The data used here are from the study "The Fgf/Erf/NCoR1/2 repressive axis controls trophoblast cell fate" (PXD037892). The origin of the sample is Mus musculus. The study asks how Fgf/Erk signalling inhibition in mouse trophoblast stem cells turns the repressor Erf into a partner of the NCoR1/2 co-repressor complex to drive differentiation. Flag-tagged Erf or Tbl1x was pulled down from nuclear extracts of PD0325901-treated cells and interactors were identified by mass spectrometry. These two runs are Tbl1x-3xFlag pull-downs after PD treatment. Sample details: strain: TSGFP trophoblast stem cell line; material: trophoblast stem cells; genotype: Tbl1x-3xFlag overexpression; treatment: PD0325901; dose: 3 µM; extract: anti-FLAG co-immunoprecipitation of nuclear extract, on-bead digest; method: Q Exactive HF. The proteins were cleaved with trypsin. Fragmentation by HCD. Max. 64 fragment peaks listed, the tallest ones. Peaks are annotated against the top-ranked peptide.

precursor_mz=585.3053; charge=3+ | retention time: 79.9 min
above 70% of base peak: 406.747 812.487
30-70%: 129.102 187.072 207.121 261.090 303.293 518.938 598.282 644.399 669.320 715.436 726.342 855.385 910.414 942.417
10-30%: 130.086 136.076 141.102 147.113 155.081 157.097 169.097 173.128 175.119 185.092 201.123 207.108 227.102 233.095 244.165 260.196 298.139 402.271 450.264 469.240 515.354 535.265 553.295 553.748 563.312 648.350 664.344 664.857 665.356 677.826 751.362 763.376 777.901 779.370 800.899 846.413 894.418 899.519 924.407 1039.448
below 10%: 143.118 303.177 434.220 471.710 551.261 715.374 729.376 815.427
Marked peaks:
129.10  y1-H2O
130.09  y1-NH3
147.11  y1
155.08  internal GP
157.10  internal SP-CO
169.10  b2-NH3
185.09  internal SP
187.07  internal GE
227.10  internal PE
260.20  y2
298.14  internal PAE
402.27  y4
406.75  y8^2
450.26  y9^2
469.24  b5
471.71  b10^2
515.35  y5
553.30  internal PAELAA
598.28  b6
644.40  y6
669.32  b7
715.44  y7
726.34  b8
812.49  y8
855.39  b9
899.52  y9
924.41  b10-H2O
942.42  b10
Peptide: KGGPEEAGESPAELAALK - 99%
Mods: none
Calculated monoisotopic mass: 1752.8894 Da
Mass error: +2.7 ppm
Intensity explained: 54%
Backbone bonds with an ion: 12 of 17
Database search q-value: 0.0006
From protein: RE1-silencing transcription factor (Rest, Q8VIG1)
Residues: 879-896